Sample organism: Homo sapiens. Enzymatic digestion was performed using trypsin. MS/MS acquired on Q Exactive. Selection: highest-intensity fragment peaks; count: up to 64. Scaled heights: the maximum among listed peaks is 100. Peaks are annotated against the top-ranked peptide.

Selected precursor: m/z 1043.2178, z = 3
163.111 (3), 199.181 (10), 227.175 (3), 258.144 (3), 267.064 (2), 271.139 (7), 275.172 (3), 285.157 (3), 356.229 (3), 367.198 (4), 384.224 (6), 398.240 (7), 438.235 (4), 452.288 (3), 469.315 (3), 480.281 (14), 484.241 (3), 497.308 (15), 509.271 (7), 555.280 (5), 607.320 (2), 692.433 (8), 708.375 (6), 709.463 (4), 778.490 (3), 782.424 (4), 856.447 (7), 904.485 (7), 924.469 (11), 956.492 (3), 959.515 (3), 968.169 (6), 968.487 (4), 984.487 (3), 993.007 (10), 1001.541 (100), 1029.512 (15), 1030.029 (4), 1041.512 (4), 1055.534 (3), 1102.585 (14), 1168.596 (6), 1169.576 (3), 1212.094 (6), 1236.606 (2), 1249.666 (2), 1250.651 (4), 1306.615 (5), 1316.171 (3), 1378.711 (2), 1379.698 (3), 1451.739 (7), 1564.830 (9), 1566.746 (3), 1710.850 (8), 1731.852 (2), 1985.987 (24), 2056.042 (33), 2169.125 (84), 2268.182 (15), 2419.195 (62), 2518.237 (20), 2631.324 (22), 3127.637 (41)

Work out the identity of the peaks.
  275.17 y2 +QK
  438.24 y3 +Y
  509.27 y4 +A
  708.38 y6 +QA
  904.49 y8 +PV
  1001.54 y9 +P
  1102.59 y10 +T
  1249.67 y11 +F
  1378.71 y12 +E
  782.42 y14^2+ +GK
  924.47 y16^2+ +HF
  993.01 y17^2+ +H
  2056.04 y18 +A
  2169.13 y19 +L
  2268.18 y20 +V
  2419.20 y21 +C(+47.98)
  2518.24 y22 +V
  2631.32 y23 +L
  1316.17 y23^2+
  227.18 b2 +LL
  398.24 b4 +GN
  497.31 b5 +V
  709.46 b7 +LV
  959.52 b9 +C(+47.98)V
  1564.83 b14
  258.14 y2-NH3
  984.49 y17-NH3^2+
  480.28 b5-NH3
  692.43 b7-NH3
  1055.53 b19-NH3^2+
  199.18 a2
  469.32 a5
  3127.64 precursor
  271.14 int(GNV)
  285.16 int(LGN)
  384.22 int(LGNV)

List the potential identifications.
- LLGNVLVC(+47.98)VLAHHFGKEFTPPVQAAYQK	highly likely

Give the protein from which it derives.
Hemoglobin subunit beta (HBB, P68871), residues 106 to 133.

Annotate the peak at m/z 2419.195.
mz=2419.195; ion=y21; description=the last 21 residues (CVLAHHFGKEFTPPVQAAYQK), charge 1+